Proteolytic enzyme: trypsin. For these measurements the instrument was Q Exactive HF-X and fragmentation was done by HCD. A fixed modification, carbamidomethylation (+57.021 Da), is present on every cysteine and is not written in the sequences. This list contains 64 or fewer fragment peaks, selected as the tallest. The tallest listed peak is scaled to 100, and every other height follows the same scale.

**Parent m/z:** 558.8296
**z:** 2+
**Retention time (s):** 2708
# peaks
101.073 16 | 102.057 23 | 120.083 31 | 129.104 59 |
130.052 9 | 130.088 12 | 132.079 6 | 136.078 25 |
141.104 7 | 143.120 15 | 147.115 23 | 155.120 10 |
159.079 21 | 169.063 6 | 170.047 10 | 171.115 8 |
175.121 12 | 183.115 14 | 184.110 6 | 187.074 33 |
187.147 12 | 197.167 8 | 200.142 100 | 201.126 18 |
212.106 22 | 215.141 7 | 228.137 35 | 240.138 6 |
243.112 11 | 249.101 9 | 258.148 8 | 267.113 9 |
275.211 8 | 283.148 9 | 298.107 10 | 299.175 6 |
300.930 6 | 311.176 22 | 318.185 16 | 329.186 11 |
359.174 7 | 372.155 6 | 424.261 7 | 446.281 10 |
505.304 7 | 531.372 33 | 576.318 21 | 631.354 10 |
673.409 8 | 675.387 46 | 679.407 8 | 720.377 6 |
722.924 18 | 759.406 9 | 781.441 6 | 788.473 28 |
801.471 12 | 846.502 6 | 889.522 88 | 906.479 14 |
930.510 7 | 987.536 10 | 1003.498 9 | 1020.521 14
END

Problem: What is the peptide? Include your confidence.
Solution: NITIVSNLSR [99%]

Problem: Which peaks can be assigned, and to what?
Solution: 175.121: y1 | 200.142: a2 | 228.137: b2 | 311.176: b3-H2O | 329.186: b3 | 424.261: b4-H2O | 576.318: y5 | 675.387: y6 | 788.473: y7 | 889.522: y8

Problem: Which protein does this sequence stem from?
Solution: Mechanosensitive ion channel family protein (CKN69_12850, A0A2R8A1Q8, Carnobacterium divergens), residues 190 to 199 (not unique: other genes encoding it, 2).

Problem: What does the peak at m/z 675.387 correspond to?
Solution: Ion: y6. m/z: 675.387. Corresponds to the last 6 residues (VSNLSR), charge 1+.

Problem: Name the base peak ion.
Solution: The signal at m/z 200.142 corresponds to a2, namely the first 2 residues (NI), charge 1+, minus CO.